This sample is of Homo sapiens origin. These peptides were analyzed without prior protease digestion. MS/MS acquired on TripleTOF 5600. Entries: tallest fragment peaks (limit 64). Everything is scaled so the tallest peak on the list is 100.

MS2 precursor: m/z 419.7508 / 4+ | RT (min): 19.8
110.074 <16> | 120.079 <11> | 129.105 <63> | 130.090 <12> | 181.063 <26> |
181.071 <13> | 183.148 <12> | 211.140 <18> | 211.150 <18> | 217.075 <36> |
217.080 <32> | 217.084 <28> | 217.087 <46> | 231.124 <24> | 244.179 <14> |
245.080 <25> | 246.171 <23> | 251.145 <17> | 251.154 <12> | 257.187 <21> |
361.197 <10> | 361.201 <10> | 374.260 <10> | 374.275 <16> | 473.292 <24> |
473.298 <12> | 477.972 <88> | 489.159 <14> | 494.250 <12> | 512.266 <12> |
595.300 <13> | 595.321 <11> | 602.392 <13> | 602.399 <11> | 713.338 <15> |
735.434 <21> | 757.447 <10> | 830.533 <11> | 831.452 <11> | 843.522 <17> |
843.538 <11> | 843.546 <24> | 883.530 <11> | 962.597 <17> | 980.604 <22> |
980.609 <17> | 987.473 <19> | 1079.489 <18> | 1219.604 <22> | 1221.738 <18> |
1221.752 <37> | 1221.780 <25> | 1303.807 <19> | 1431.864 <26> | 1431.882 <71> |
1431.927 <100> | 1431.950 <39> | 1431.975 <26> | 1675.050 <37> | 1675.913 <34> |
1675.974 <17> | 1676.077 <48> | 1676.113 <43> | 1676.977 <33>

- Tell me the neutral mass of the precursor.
  Multiplying (m/z − 1.00728) by 4 gives a neutral mass of 1674.974 Da.

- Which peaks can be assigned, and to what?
  imm H 110.074, y_1-18 129.105, y_1-17 130.090, a_2 217.080, y_4(2+) 244.179, b_2 245.080, y_3 374.275, y_12(3+) 477.972, b_10(2+) 595.321, y_5 602.392, y_7 843.522, y_8-18 962.597, y_8 980.604, y_10 1221.780, y_12 1431.927, prec 1675.974, prec 13C 1676.977

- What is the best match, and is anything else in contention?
  DEPILKHLQDIKVK (99%)